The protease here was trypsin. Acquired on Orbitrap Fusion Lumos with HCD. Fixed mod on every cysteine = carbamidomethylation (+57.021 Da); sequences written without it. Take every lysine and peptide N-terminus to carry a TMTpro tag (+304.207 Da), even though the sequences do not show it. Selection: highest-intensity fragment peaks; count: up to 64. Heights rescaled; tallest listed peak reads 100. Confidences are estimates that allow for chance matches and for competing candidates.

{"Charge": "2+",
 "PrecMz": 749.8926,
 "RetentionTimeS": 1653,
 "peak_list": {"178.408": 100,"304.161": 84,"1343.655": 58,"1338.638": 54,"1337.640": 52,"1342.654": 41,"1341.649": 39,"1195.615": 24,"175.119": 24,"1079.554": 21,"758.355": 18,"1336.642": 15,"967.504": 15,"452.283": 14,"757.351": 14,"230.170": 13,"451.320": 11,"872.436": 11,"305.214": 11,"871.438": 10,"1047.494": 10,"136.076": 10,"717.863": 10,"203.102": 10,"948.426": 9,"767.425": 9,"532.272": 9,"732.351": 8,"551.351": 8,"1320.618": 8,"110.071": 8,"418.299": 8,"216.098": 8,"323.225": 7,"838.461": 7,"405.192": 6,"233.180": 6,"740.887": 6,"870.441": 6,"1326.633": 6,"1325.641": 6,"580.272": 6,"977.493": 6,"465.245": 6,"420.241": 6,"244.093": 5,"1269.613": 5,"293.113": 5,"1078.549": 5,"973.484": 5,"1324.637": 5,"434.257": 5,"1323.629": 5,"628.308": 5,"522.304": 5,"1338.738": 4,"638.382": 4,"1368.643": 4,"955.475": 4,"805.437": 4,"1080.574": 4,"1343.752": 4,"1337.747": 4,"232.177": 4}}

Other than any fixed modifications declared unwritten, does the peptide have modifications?
No, nothing to report.

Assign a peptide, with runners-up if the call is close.
FVSEAELDER - confident, 99%

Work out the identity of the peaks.
  304.161 y2
  1195.615 b8
  175.119 y1
  967.504 b6
  452.283 b1
  305.214 intact tag
  1047.494 y9
  948.426 y8
  767.425 b4
  532.272 y4
  732.351 y6
  551.351 b2
  838.461 b5
  740.887 prec-H2O^2+
  638.382 b3

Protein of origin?
PSME3-interacting protein (PSME3IP1, Q9GZU8), residues 15 to 24.

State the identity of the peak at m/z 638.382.
The annotation at m/z 638.382 is b3, which stands for the first 3 residues (FVS), charge 1+.